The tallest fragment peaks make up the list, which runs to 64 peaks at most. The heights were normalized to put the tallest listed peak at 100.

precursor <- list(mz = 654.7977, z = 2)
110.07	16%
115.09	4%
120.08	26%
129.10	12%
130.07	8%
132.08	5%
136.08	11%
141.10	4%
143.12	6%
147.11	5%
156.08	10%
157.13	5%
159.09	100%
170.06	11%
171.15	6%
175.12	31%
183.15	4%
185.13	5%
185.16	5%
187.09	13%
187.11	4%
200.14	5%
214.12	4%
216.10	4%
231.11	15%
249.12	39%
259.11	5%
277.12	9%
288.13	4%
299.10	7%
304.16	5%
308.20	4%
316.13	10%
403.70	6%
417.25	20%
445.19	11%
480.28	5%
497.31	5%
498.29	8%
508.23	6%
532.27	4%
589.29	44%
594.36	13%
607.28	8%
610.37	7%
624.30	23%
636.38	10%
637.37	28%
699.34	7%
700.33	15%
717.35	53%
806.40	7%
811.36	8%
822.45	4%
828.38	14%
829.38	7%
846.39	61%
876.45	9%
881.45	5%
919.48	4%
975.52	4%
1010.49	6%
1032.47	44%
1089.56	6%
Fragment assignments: F immonium (120.08); W immonium (159.09); y1 (175.12); a2 (249.12); b2-H2O (259.11); b2 (277.12); int(WE-CO) (288.13); y2 (304.16); int(WE) (316.13); y3 (417.25); b3-H2O (445.19); y8-NH3++ (508.23); y4 (532.27); y5 (589.29); y6-H2O (699.34); y6-NH3 (700.33); y6 (717.35); y7-H2O (828.38); y7 (846.39); y8 (1032.47)
Plausible peptides:
  EFWEQGDLER (prob. 0.99)
Mods: none
Error: +2.0 ppm
Intensity explained: 60%
Bonds covered: 8 of 9
Precursor neutral mass: 1307.581 Da
Peptide ends: one end was not made by the enzyme
Order not shown by the fragments: E1-F2

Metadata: In terms of species, the sample is from Bos taurus. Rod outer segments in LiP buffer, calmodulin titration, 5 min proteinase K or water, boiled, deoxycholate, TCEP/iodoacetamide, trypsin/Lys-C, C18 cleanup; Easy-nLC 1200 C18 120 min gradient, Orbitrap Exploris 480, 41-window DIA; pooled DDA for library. Sample conditions: material: rod outer segment membranes. Proteins were digested with trypsin. The instrument was Orbitrap Exploris 480, and the fragmentation method was HCD.